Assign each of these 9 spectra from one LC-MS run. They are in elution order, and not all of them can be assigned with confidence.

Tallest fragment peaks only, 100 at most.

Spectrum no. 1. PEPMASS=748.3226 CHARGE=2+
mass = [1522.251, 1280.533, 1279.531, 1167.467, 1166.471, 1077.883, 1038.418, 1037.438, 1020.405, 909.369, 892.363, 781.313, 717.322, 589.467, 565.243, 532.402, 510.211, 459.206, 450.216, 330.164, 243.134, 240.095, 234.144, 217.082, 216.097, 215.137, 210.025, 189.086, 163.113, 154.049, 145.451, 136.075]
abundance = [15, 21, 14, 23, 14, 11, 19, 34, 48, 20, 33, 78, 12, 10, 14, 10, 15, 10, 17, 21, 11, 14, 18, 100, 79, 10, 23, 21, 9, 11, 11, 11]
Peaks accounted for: 234.144: y2 +SK, 450.216: y4 +SE, 565.243: y5 +D, 781.313: y7 +SE, 909.369: y8 +Q, 1037.438: y9 +Q, 1166.471: y10 +E, 217.082: b2 +SQ(deam), 330.164: b3 +L, 459.206: b4 +E, 892.363: y8-NH3, 1020.405: y9-NH3, 510.211: y9-H2O²⁺, 189.086: a2, 215.137: int. Q(deam)L-CO, 216.097: int. QS, 243.134: int. Q(deam)L
Assignment: SQ(deam)LEQQSEDSESK
Estimated confidence: fairly confident
Bonds covered: 8 of 12
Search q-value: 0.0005
Residues whose order the peaks leave open: S1-Q2, S7-E8, S10-E11, S12-K13

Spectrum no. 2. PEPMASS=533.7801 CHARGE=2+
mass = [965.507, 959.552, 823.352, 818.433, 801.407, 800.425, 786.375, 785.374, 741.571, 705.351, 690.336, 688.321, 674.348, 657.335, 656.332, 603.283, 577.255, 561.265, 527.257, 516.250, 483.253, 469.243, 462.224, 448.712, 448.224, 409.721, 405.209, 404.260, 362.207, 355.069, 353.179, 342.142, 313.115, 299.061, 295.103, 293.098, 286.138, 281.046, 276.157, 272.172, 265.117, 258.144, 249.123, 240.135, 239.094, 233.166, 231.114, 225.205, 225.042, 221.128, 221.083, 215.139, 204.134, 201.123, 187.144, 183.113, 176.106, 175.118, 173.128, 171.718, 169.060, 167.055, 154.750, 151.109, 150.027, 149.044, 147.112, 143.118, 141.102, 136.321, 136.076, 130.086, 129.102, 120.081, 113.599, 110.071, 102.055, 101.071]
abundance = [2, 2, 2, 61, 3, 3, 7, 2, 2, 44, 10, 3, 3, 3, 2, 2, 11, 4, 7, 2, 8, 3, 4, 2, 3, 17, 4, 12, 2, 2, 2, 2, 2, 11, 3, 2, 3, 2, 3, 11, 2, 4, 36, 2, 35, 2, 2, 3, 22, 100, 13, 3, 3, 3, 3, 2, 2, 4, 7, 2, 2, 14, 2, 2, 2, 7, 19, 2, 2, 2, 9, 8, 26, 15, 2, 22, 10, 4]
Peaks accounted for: 147.112: y1 +K, 404.260: y3 +TR, 705.351: y5 +D(cam)E, 353.179: y5²⁺, 818.433: y6 +L, 409.721: y6²⁺, 965.507: y7 +F, 483.253: y7²⁺, 249.123: b2 +TF, 362.207: b3 +L, 129.102: y1-H2O, 130.086: y1-NH3, 688.321: y5-NH3, 800.425: y6-H2O, 801.407: y6-NH3, 231.114: b2-H2O, 221.128: a2, 258.144: int. LD(cam)-CO, 286.138: int. LD(cam), 102.055: E immonium, 120.081: F immonium
Assignment: TFLD(cam)ETRK
Estimated confidence: tentative
Could also be: TFLDE(cam)TRK - doubtful

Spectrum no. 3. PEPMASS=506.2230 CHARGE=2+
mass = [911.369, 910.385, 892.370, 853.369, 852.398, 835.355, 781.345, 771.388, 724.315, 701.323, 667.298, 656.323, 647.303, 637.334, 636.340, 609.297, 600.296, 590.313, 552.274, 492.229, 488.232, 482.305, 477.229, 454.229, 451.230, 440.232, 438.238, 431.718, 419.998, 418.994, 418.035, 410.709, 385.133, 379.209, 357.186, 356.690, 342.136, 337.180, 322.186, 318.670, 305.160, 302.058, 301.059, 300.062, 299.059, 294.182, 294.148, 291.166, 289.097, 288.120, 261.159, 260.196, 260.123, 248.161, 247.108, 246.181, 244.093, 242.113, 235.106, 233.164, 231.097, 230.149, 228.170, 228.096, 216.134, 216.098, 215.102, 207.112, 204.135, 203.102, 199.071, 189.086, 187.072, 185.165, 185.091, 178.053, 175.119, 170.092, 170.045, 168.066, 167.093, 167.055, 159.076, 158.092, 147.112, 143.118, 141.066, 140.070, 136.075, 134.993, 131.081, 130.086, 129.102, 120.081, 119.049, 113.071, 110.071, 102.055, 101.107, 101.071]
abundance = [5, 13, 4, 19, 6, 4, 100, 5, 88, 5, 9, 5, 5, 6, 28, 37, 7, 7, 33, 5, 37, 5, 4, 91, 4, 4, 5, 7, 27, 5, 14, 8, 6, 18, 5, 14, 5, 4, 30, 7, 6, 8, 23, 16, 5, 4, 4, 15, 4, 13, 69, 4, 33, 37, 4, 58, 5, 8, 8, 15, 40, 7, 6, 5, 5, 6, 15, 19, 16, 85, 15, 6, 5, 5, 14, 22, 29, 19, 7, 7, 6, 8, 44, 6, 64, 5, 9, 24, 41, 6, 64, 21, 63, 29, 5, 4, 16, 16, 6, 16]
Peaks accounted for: 175.119: y1 +R, 322.186: y2 +F, 451.230: y3 +E, 552.274: y4 +T, 724.315: y5 +D(cam), 781.345: y6 +G, 910.385: y7 +E, 231.097: b2 +TE, 288.120: b3 +G, 158.092: y1-NH3, 305.160: y2-NH3, 892.370: y7-H2O, 203.102: a2, 260.123: a3, 102.055: E immonium, 120.081: F immonium
Assignment: TEGD(cam)TEFR
Estimated confidence: doubtful
Could also be: TEGDTE(cam)FR - doubtful; (cam)-TEGDTEFR - doubtful

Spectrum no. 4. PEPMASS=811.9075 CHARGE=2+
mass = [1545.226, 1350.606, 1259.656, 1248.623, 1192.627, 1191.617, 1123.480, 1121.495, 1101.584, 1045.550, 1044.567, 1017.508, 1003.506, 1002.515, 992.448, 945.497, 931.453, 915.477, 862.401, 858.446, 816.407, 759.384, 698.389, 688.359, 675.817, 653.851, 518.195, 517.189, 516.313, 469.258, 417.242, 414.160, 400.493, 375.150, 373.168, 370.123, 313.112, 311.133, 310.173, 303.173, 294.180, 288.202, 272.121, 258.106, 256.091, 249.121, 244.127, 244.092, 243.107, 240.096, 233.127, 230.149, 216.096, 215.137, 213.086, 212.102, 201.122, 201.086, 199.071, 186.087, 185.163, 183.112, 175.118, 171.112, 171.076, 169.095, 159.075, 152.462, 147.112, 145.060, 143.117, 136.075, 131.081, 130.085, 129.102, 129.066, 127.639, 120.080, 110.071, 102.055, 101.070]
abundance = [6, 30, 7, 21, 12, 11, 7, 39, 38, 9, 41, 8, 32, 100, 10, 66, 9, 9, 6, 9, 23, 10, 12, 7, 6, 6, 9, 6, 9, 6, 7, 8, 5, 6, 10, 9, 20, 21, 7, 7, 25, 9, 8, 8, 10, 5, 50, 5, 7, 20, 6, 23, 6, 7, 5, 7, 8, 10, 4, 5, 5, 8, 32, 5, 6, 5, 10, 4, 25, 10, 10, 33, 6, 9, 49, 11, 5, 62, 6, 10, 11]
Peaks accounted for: 175.118: y1 +R, 288.202: y2 +L, 417.242: y3 +E, 516.313: y4 +V, 688.359: y5 +D(cam), 816.407: y6 +Q, 915.477: y7 +V, 1002.515: y8 +S, 1101.584: y9 +V, 159.075: b2 +GT, 375.150: b4 +DT, 256.091: b3-H2O, 131.081: a2, 101.070: Q immonium, 102.055: E immonium, 120.080: F immonium
Assignment: GTDTFVSVQD(cam)VELR
Estimated confidence: fairly confident
Bonds covered: 11 of 13
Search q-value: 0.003
Residues whose order the peaks leave open: G1-T2, D3-T4

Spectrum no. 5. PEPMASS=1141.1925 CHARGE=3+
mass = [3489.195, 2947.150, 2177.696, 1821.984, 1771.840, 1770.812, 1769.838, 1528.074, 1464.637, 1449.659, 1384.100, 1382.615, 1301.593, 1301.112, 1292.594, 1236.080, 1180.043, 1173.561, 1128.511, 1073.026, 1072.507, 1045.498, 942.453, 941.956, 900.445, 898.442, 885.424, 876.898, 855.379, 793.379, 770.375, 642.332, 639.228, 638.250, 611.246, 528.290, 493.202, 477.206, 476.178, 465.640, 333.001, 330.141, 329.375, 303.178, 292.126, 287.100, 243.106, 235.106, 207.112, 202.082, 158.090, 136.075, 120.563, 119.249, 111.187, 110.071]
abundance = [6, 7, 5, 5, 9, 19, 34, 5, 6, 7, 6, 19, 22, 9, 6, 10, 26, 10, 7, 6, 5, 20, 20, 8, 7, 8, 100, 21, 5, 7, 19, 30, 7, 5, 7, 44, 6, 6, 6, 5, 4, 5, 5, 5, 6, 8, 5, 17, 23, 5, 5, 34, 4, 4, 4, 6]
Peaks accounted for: 303.178: y2 +QR, 528.290: y4 +PQ, 642.332: y5 +N, 770.375: y6 +Q, 898.442: y7 +Q, 1045.498: y8 +F, 1173.561: y9 +Q, 793.379: y12²⁺ +HFQ, 1769.838: y14 +PS, 885.424: y14²⁺, 941.956: y15²⁺ +I, 1072.507: y17²⁺ +NF, 1180.043: y19²⁺ +SQ, 1301.112: y21²⁺ +NQ, 235.106: b2 +AY, 292.126: b3 +G, 493.202: b5 +SN, 158.090: y1-NH3, 876.898: y14-NH3²⁺, 1292.594: y21-NH3²⁺, 476.178: b5-NH3, 638.250: b6-H2O, 639.228: b6-NH3, 207.112: a2, 202.082: int. SN, 243.106: int. NQ, 330.141: int. NQS, 477.206: int. SQNF, 110.071: H immonium, 136.075: Y immonium, 942.453: y15²⁺ iso1
Assignment: AYGSNYYNQSQNFIPSHFQQFQQNPQQR as its M+2 isotope
Estimated confidence: confident
Bonds covered: 16 of 27
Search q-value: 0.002
Residues whose order the peaks leave open: A1-Y2, S4-N5, N8-Q9, S10-Q11, N12-F13, P15-S16, H17-Q19, P25-Q26, Q27-R28

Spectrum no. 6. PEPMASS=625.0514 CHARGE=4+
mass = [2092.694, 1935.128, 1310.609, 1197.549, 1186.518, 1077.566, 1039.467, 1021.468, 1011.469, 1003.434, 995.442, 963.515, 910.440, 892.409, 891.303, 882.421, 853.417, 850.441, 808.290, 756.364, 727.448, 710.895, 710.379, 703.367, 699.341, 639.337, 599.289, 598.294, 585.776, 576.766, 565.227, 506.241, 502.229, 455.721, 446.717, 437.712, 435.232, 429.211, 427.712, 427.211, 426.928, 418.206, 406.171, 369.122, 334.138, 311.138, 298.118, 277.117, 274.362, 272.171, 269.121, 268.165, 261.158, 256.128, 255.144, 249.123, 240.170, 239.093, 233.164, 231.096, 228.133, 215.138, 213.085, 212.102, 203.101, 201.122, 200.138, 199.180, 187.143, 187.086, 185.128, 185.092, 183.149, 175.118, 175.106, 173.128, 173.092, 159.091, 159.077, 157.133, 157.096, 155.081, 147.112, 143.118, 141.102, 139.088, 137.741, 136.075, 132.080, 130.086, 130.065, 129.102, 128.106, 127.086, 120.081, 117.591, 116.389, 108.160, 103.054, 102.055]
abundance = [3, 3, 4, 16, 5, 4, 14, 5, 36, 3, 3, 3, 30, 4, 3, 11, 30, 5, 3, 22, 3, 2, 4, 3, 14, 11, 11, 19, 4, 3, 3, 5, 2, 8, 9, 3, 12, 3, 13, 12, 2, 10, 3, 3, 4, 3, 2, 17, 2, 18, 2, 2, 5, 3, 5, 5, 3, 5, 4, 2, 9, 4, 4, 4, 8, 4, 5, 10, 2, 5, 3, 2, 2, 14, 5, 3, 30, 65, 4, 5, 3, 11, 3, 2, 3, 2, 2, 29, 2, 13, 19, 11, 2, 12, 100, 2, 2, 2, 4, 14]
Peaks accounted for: 175.118: y1 +R, 272.171: y2 +P, 435.232: y3 +Y, 598.294: y4 +Y, 699.341: y5 +T, 756.364: y6 +G, 853.417: y7 +P, 427.211: y7²⁺, 910.440: y8 +G, 455.721: y8²⁺, 1039.467: y9 +E, 203.101: b2 +TT, 639.337: b6, 710.379: b7 +A, 882.421: b9 +GD, 1011.469: b10 +E, 506.241: b10²⁺, 1197.549: b11 +W, 255.144: y2-NH3, 418.206: y3-NH3, 446.717: y8-H2O²⁺, 1021.468: y9-H2O, 185.092: b2-H2O, 175.106: a2, 127.086: int. GP-CO, 155.081: int. GP, 157.133: int. IA-CO, 159.077: int. GT, 173.128: int. TV-CO, 185.128: int. IA, 201.122: int. TV, 212.102: int. GPG, 233.164: int. LF-CO, 249.123: int. FE-CO, 256.128: int. PGT, 261.158: int. LF, 277.117: int. FE, 334.138: int. FEG, 429.211: int. EWL, 102.055: E immonium, 120.081: F immonium, 136.075: Y immonium, 159.091: W immonium, 427.712: y7²⁺ iso1
Assignment: TTVSHIAGDEWLFEGPGTYYPR as its M+1 isotope
Estimated confidence: confident
Bonds covered: 15 of 21
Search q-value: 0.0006
Residues whose order the peaks leave open: V3-I6, G8-D9, L12-F13

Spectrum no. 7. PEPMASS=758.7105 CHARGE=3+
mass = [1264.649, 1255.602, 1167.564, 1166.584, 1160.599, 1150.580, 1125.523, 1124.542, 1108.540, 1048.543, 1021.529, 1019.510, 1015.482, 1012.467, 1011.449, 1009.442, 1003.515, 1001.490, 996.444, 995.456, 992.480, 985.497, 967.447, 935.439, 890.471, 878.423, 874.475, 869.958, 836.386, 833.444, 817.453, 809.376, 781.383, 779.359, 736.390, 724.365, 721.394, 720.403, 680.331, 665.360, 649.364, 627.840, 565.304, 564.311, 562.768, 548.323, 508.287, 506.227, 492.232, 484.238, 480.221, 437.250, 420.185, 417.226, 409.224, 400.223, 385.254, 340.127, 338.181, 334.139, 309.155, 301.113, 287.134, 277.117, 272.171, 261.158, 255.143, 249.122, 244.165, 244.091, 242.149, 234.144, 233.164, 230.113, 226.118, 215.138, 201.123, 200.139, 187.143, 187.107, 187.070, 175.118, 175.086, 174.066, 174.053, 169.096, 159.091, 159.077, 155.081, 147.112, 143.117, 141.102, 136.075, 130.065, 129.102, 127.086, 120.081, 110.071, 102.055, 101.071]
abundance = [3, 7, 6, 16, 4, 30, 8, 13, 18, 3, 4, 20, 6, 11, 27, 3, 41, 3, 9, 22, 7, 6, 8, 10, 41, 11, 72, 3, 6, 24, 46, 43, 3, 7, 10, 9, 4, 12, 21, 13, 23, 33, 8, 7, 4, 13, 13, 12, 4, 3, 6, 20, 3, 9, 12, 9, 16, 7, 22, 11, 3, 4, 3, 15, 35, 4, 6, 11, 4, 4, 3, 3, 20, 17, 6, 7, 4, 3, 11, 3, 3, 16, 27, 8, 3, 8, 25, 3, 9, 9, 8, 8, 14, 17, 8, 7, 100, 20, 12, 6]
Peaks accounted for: 175.118: y1 +R, 272.171: y2 +P, 385.254: y3 +L, 548.323: y4 +Y, 649.364: y5 +T, 720.403: y6 +A, 817.453: y7 +P, 874.475: y8 +G, 1003.515: y9 +E, 1150.580: y10 +F, 201.123: b2 +VT, 338.181: b3 +H, 437.250: b4 +V, 508.287: b5 +A, 565.304: b6 +G, 680.331: b7 +D, 809.376: b8 +E, 1011.449: b9 +W(ox), 506.227: b9²⁺, 1124.542: b10 +L, 562.768: b10²⁺, 255.143: y2-NH3, 400.223: y7-H2O²⁺, 985.497: y9-H2O, 724.365: y12-H2O²⁺, 781.383: a8, 127.086: int. GP-CO, 141.102: int. PA-CO, 155.081: int. GP, 159.077: int. EG-CO, 169.096: int. PA, 187.070: int. EG, 226.118: int. GPA, 233.164: int. LF-CO, 244.091: int. AGD, 249.122: int. FE-CO, 261.158: int. LF, 277.117: int. FE, 334.139: int. FEG, 102.055: E immonium, 110.071: H immonium, 120.081: F immonium, 136.075: Y immonium, 159.091: W immonium
Assignment: VTHVAGDEW(ox)LFEGPATYLPR
Estimated confidence: leaning

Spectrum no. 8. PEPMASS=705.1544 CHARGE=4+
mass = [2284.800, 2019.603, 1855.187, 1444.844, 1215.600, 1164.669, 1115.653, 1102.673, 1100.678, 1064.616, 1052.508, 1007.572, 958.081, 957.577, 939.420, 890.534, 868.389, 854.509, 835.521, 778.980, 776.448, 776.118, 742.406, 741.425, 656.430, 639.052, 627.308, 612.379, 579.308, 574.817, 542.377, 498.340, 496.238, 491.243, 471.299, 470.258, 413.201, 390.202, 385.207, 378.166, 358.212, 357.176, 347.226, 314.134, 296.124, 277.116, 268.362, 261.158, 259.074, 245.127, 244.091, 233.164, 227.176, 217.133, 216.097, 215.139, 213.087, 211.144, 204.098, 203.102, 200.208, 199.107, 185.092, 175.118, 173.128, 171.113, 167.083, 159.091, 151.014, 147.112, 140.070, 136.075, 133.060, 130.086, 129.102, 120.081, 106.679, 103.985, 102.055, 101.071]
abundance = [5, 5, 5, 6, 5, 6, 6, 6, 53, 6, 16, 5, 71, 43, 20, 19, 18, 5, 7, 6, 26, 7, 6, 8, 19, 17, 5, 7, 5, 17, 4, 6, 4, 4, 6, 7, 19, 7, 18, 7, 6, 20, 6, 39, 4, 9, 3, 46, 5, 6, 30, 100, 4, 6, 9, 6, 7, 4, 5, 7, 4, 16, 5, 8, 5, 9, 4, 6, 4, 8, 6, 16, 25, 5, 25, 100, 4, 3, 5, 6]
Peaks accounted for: 147.112: y1 +K, 347.226: y3 +SL, 656.430: y6 +PLV, 890.534: y8 +PH, 1100.678: y10 +PI, 778.980: y14²⁺, 835.521: y15²⁺ +L, 957.577: y17²⁺ +PF, 1064.616: y19²⁺ +DV, 776.118: y21³⁺ +PT, 261.158: b2 +LF, 390.202: b3 +E, 491.243: b4 +T, 129.102: y1-H2O, 130.086: y1-NH3, 215.139: y4-NH3²⁺, 233.164: a2, 171.113: int. TP-CO, 199.107: int. TP, 211.144: int. PI, 216.097: int. SQ, 217.133: int. PF-CO, 227.176: int. LL, 245.127: int. PF, 277.116: int. FE, 296.124: int. PTD-H2O, 314.134: int. PTD, 358.212: int. PFL, 378.166: int. FET, 413.201: int. PTDV, 101.071: Q immonium, 102.055: E immonium, 120.081: F immonium, 776.448: y21³⁺ iso1, 958.081: y17²⁺ iso1
Assignment: LFETPTDVPFLLSQKPIPHPLVSLK as its M+1 isotope
Estimated confidence: confident
Bonds covered: 12 of 24
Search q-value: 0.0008
Residues whose order the peaks leave open: L1-F2, P5-T6, D7-V8, P9-F10, L12-K15, P16-I17, P18-H19, P20-V22, S23-L24

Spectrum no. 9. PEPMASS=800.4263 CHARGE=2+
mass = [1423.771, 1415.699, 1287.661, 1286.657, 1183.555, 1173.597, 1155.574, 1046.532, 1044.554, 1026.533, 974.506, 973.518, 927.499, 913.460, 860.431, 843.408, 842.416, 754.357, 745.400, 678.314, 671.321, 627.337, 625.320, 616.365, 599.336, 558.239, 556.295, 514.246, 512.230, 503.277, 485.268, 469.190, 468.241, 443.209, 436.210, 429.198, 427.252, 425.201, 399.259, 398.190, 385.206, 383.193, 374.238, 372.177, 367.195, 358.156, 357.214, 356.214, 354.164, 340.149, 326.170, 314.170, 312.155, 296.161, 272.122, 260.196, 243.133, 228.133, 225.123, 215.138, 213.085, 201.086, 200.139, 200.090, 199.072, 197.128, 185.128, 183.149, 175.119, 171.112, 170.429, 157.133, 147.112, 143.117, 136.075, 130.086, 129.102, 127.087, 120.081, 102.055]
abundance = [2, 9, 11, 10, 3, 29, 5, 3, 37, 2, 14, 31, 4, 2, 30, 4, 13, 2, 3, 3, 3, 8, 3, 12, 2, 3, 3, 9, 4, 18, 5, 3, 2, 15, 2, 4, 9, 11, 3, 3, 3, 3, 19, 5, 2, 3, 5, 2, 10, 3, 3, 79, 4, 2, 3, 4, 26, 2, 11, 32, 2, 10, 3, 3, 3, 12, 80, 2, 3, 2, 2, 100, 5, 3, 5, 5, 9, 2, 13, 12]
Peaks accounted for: 147.112: y1 +K, 260.196: y2 +L, 374.238: y3 +N, 503.277: y4 +E, 616.365: y5 +I, 745.400: y6 +E, 860.431: y7 +S(fo), 973.518: y8 +L, 1044.554: y9 +A, 1173.597: y10 +E, 185.128: b2 +AI, 314.170: b3 +E, 427.252: b4 +I, 556.295: b5 +E, 627.337: b6 +A, 129.102: y1-H2O, 130.086: y1-NH3, 357.214: y3-NH3, 485.268: y4-H2O, 599.336: y5-NH3, 842.416: y7-H2O, 843.408: y7-NH3, 1026.533: y9-H2O, 1155.574: y10-H2O, 296.161: b3-H2O, 157.133: a2, 399.259: a4, 200.139: int. NL-CO, 201.086: int. EA, 215.138: int. IE-CO, 225.123: int. IE-H2O, 228.133: int. NL, 243.133: int. IE, 354.164: int. EIE-H2O, 356.214: int. IEI, 372.177: int. EIE, 429.198: int. EALS(fo), 443.209: int. EIEA, 102.055: E immonium
Assignment: AIEIEALS(fo)EIENLK
Estimated confidence: fairly confident
Bonds covered: 12 of 13
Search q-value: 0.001
Residues whose order the peaks leave open: A1-I2

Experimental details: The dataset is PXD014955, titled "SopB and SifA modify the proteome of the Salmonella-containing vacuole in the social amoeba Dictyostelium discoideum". Species in the dataset: Dictyostelium discoideum and Salmonella enterica subsp. enterica serovar Typhimurium str. 14028S. The study asks how the Salmonella Typhimurium effectors SopB and SifA remodel the Salmonella-containing vacuole in the amoeba Dictyostelium discoideum. Fractions enriched in the vacuoles were isolated from amoebae infected with wild-type, sopB or sifA bacteria and analysed by gel-fractionated shotgun proteomics. Experimental condition: fraction: gel slice 3. Enzyme: trypsin. Note that the data were acquired on Q Exactive with HCD fragmentation.